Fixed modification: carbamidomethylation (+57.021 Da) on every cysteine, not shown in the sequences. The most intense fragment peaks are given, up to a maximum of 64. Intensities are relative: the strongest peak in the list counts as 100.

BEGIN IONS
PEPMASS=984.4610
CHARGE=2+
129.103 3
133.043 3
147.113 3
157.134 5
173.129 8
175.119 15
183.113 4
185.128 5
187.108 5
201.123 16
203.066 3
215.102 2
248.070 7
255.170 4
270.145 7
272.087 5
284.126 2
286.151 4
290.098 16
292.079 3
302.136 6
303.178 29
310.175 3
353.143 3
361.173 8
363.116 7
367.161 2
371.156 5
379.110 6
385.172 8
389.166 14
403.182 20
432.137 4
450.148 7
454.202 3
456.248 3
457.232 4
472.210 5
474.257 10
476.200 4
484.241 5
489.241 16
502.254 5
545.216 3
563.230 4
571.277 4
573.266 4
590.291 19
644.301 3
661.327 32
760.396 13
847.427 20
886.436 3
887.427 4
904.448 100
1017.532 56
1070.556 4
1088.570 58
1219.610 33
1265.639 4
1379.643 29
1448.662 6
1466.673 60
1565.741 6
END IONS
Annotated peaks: 175.119 is y1; 303.178 is y2; 489.241 is y4; 590.291 is y5; 661.327 is y6; 760.396 is y7; 847.427 is y8; 904.448 is y9; 1017.532 is y10; 1088.570 is y11; 1219.610 is y12; 1379.643 is y13; 1466.673 is y14; 1565.741 is y15; 201.123 is b2; 403.182 is b4; 502.254 is b5; 286.151 is y2-NH3; 573.266 is y5-NH3; 644.301 is y6-NH3; 886.436 is y9-H2O; 887.427 is y9-NH3; 1070.556 is y11-H2O; 1448.662 is y14-H2O; 183.113 is b2-H2O; 270.145 is b3-H2O; 385.172 is b4-H2O; 484.241 is b5-H2O; 571.277 is b6-H2O; 173.129 is a2; 474.257 is a5; 157.134 is int AL-CO; 185.128 is int AL; 187.108 is int VS; 203.066 is int SD; 215.102 is int DV; 248.070 is int SC; 272.087 is int SSD-H2O; 284.126 is int SDV-H2O; 290.098 is int SSD; 292.079 is int CM; 302.136 is int SDV; 363.116 is int CMA; 379.110 is int SCM; 389.166 is int SSDV; 450.148 is int SCMA; 476.200 is int CMAL; 133.043 is immonium C(cam)
Candidate peptides:
1) LSSDVSCMALGSVATGEQR | high
Formula: C78H134N24O31S2; Calculated mass: 1966.9088 Da; Intensity explained: 92%; Cleavages seen: 15 of 18; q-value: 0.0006; Neutral mass: 1966.907 Da; Residues whose order the peaks leave open: L1-S2, S3-D4, G16-E17

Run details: Species in the dataset: Spodoptera frugiperda and Trichoplusia ni. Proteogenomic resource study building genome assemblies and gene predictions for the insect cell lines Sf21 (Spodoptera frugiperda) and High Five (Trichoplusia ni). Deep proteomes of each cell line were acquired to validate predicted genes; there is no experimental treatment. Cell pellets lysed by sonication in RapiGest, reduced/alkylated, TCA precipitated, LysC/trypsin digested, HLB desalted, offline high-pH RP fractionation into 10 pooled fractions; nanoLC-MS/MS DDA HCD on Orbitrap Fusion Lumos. Conditions of this sample: strain: Sf21; material: cells; extract: tryptic peptides, high pH reversed-phase prefractionated; method: MaxQuant Andromeda peak list, HCD FTMS. Digest: trypsin. Note that fragments of known charge are reported as if singly charged.